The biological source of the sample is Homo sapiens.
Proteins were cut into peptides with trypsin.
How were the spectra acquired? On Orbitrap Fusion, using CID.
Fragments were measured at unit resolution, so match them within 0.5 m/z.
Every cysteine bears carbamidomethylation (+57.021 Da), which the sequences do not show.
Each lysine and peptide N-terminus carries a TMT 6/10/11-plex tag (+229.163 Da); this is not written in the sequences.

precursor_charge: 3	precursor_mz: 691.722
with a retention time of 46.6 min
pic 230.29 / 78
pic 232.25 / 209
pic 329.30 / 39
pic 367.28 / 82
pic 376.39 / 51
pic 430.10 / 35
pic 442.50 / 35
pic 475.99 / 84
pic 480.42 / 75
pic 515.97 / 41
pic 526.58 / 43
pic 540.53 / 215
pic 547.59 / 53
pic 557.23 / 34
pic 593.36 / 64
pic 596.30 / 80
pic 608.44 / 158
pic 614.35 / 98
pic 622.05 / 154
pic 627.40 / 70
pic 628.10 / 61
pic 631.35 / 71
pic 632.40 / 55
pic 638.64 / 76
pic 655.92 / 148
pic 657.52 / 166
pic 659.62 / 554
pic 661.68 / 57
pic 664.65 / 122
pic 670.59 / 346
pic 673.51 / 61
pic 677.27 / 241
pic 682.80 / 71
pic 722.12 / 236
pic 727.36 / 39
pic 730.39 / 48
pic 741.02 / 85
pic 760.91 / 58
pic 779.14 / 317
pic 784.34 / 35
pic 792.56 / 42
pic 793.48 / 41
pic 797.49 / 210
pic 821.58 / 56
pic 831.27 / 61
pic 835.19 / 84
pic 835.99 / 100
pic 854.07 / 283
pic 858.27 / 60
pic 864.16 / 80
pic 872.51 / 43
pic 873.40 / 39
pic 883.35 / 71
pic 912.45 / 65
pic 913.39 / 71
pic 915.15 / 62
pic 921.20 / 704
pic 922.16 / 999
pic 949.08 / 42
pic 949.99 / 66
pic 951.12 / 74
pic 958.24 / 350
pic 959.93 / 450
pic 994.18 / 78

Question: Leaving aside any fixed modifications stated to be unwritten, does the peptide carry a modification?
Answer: Negative.

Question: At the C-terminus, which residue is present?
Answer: Arginine, i.e. R.

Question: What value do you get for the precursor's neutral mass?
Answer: 2072.144 Da = 3 × (m/z − 1.00728).

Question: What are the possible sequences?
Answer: HIIKEYAENIGDGR
ID confidence: firm, 99%

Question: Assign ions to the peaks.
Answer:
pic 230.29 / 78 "unassigned"
pic 232.25 / 209 "y2"
pic 329.30 / 39 "unassigned"
pic 367.28 / 82 "b1"
pic 376.39 / 51 "unassigned"
pic 430.10 / 35 "unassigned"
pic 442.50 / 35 "unassigned"
pic 475.99 / 84 "b4^2"
pic 480.42 / 75 "b2"
pic 515.97 / 41 "unassigned"
pic 526.58 / 43 "unassigned"
pic 540.53 / 215 "b5^2"
pic 547.59 / 53 "unassigned"
pic 557.23 / 34 "unassigned"
pic 593.36 / 64 "b3"
pic 596.30 / 80 "unassigned"
pic 608.44 / 158 "unassigned"
pic 614.35 / 98 "y6-17"
pic 622.05 / 154 "b6^2"
pic 627.40 / 70 "unassigned"
pic 628.10 / 61 "unassigned"
pic 631.35 / 71 "y6"
pic 632.40 / 55 "unassigned"
pic 638.64 / 76 "unassigned"
pic 655.92 / 148 "unassigned"
pic 657.52 / 166 "b7^2"
pic 659.62 / 554 "unassigned"
pic 661.68 / 57 "unassigned"
pic 664.65 / 122 "unassigned"
pic 670.59 / 346 "unassigned"
pic 673.51 / 61 "unassigned"
pic 677.27 / 241 "unassigned"
pic 682.80 / 71 "unassigned"
pic 722.12 / 236 "b8^2"
pic 727.36 / 39 "unassigned"
pic 730.39 / 48 "unassigned"
pic 741.02 / 85 "y11^2"
pic 760.91 / 58 "unassigned"
pic 779.14 / 317 "b9^2"
pic 784.34 / 35 "unassigned"
pic 792.56 / 42 "unassigned"
pic 793.48 / 41 "unassigned"
pic 797.49 / 210 "y12^2"
pic 821.58 / 56 "unassigned"
pic 831.27 / 61 "y8"
pic 835.19 / 84 "unassigned"
pic 835.99 / 100 "unassigned"
pic 854.07 / 283 "y13^2"
pic 858.27 / 60 "unassigned"
pic 864.16 / 80 "b11^2"
pic 872.51 / 43 "unassigned"
pic 873.40 / 39 "unassigned"
pic 883.35 / 71 "unassigned"
pic 912.45 / 65 "unassigned"
pic 913.39 / 71 "unassigned"
pic 915.15 / 62 "unassigned"
pic 921.20 / 704 "b12^2"
pic 922.16 / 999 "unassigned"
pic 949.08 / 42 "unassigned"
pic 949.99 / 66 "b13^2"
pic 951.12 / 74 "unassigned"
pic 958.24 / 350 "unassigned"
pic 959.93 / 450 "unassigned"
pic 994.18 / 78 "unassigned"

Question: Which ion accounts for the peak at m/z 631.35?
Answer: The annotation at m/z 631.35 is y6, which stands for the last 6 residues (NIGDGR), charge 1+.